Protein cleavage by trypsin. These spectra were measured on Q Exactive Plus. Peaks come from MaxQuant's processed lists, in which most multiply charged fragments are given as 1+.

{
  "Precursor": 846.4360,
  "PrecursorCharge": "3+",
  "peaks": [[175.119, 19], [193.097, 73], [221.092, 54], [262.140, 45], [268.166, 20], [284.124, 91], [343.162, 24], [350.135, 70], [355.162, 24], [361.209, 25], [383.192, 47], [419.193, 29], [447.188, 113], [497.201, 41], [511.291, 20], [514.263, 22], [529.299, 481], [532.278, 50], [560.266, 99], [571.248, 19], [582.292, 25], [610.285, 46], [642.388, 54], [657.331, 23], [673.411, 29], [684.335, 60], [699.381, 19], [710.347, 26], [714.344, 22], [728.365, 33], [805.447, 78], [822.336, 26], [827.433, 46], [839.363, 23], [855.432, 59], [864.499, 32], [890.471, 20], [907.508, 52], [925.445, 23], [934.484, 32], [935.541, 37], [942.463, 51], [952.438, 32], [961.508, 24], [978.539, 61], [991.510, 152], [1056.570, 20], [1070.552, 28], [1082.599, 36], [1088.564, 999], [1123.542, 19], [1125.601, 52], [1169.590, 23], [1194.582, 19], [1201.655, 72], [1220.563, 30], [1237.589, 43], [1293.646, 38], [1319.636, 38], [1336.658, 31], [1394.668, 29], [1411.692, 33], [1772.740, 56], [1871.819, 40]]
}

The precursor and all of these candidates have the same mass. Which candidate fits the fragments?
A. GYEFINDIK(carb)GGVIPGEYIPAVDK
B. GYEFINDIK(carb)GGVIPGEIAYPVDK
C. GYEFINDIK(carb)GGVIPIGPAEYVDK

A, peptide GYEFINDIK(carb)GGVIPGEYIPAVDK. The b and y ion matches total 18 for A, 16 for B and 14 for C.

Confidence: fairly high, 90%
Fragment assignments: a2 193.097; b2 221.092; y2 262.140; int. IPG 268.166; int. PGE 284.124; int. IND 343.162; b3 350.135; y3 361.209; int. PAVD 383.192; int. PGEY 447.188; b4 497.201; y5-H2O 511.291; int. NDIK(carb) 514.263; y5 529.299; a5 582.292; b5 610.285; y6 642.388; y7 805.447; b7-NH3 822.336; y22^3 827.433; b7 839.363; y8 934.484; b8 952.438; y9 991.510; y10-H2O 1070.552; y10 1088.564; b9 1123.542; y11 1201.655; b11-NH3 1220.563; b11 1237.589; b12-NH3 1319.636; b12 1336.658